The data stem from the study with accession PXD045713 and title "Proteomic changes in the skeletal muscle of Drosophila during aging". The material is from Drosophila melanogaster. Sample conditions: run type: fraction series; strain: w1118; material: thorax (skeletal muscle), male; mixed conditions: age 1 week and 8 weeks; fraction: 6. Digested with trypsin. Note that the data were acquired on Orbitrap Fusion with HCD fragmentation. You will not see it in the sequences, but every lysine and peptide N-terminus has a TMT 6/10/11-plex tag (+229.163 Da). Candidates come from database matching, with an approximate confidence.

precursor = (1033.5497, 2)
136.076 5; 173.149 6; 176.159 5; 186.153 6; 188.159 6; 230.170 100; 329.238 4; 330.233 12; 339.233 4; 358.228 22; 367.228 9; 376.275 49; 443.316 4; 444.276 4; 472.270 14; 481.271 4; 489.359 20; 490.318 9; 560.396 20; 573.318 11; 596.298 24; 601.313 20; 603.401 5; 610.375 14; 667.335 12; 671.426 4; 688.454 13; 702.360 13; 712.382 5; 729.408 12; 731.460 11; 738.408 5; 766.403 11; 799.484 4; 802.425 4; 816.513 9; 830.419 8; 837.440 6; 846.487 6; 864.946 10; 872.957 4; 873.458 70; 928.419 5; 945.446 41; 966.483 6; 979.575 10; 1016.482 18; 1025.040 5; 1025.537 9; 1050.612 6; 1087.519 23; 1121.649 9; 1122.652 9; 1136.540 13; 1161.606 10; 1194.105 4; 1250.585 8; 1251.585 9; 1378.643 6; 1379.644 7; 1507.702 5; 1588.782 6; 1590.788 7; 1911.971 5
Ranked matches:
1. QNETQDAAYQQALK: confident
Mods: only the fixed ones
Error: +0.1 ppm
Bonds covered: 13 of 13
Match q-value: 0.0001
Observed mass: 2065.085 Da
Residues whose order the peaks leave open: none
Annotated peaks: 230.170 (tag ion); 376.275 (y1); 945.446 (b6); 1087.519 (b8); 358.228 (b1); 489.359 (y2); 601.313 (b3); 560.396 (y3); 1016.482 (b7); 472.270 (b2); 702.360 (b4); 688.454 (y4); 330.233 (a1); 573.318 (a3); 979.575 (y6); 1122.652 (y8 13C); 1025.537 (prec-NH3^2+ 13C); 816.513 (y5); 1121.649 (y8); 1251.585 (b9 13C); 1250.585 (b9); 830.419 (b5); 1379.644 (b10 13C); 1050.612 (y7); 1378.643 (b10); 1025.040 (prec-NH3^2+); 928.419 (b6-NH3); 136.076 (imm(Y)); 799.484 (y5-NH3); 802.425 (a5); 671.426 (y4-NH3); 444.276 (a2)